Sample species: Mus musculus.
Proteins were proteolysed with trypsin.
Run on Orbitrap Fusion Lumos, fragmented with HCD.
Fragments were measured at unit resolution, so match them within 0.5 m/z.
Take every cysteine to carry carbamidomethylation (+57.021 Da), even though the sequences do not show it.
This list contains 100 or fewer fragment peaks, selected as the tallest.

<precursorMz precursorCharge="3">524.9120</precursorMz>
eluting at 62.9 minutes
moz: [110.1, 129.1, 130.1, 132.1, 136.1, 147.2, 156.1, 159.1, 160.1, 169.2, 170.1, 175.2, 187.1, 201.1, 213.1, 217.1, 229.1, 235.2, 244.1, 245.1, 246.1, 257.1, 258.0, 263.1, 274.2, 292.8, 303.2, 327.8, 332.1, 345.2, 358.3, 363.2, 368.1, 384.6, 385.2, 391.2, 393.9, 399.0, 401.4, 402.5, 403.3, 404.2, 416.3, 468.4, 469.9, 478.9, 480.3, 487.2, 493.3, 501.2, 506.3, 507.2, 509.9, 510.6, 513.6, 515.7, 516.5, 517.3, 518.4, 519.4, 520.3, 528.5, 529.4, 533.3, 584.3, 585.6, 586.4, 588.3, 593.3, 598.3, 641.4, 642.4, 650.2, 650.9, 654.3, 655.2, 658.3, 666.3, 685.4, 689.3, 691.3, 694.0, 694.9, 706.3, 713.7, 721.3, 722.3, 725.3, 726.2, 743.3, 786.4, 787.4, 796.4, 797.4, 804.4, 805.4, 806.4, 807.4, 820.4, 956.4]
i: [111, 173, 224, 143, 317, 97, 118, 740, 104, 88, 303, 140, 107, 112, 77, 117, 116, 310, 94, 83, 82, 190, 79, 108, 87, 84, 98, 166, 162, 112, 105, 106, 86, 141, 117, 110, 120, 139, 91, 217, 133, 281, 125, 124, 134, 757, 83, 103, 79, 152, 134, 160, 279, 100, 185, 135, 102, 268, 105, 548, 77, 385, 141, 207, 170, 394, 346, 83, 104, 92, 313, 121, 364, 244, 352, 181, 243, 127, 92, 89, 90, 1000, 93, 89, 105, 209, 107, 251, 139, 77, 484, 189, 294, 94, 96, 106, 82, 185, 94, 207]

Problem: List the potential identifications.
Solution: WSEDVCAAHLTQR, probability 0.99

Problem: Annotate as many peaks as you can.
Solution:
y1 +R	175.2
y2 +Q	303.2
y3 +T	404.2
y4 +L	517.3
y5 +H	654.3
y6 +A	725.3
y6(2+)	363.2
y7 +A	796.4
y7(2+)	399.0
y8 +C	956.4
y8(2+)	478.9
y11(2+) +EDV	650.2
y12(2+) +S	694.0
y9(2+) or b9(2+)	528.5
y10(2+) or b10(2+)	585.6
immonium H	110.1
immonium W	159.1
y4 isotope	518.4
y5 isotope	655.2
y6 isotope	726.2
y7 isotope	797.4